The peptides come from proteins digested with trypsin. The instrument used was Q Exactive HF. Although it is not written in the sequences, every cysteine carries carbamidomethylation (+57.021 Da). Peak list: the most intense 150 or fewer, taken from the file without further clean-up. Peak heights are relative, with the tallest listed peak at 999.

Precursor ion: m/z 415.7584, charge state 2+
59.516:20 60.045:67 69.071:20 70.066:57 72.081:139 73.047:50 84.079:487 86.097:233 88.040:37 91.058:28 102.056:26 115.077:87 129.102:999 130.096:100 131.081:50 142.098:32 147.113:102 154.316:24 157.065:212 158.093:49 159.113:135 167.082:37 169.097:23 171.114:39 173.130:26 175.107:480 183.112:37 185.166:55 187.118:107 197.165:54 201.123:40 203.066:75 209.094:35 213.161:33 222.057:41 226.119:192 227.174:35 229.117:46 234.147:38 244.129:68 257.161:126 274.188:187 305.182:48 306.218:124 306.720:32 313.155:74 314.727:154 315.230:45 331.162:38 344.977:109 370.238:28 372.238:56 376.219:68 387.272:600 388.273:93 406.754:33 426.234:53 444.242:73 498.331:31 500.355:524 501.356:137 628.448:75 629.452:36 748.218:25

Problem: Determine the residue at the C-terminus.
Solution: Arginine (R).

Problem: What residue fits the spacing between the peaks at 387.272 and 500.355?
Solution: The gap equals 113.083 and corresponds to leucine or isoleucine (L/I), which has a residue mass of 113.084.

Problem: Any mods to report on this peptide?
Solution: No modifications to list.

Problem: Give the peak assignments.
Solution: 60.05 a1, 72.08 imm(V), 86.10 imm(L/I), 88.04 imm(D), 158.09 y1-NH3, 203.07 b2, 257.16 y2-NH3, 274.19 y2, 306.22 y5-NH3++, 306.72 y5-NH3++ isotope, 313.16 b3-H2O, 314.73 y5++, 315.23 y5++ isotope, 331.16 b3, 370.24 y3-NH3, 372.24 y6++, 387.27 y3, 388.27 y3 isotope, 406.75 precursor-H2O++, 426.23 b4-H2O, 444.24 b4, 500.36 y4, 501.36 y4 isotope, 628.45 y5, 629.45 y5 isotope

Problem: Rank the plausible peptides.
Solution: SDKLIVR 0.99

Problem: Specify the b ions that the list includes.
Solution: b2, b3 and b4.

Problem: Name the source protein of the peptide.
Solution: Large ribosomal subunit protein uL2 (rplB, Q04MN3, Streptococcus pneumoniae), residues 266 to 272.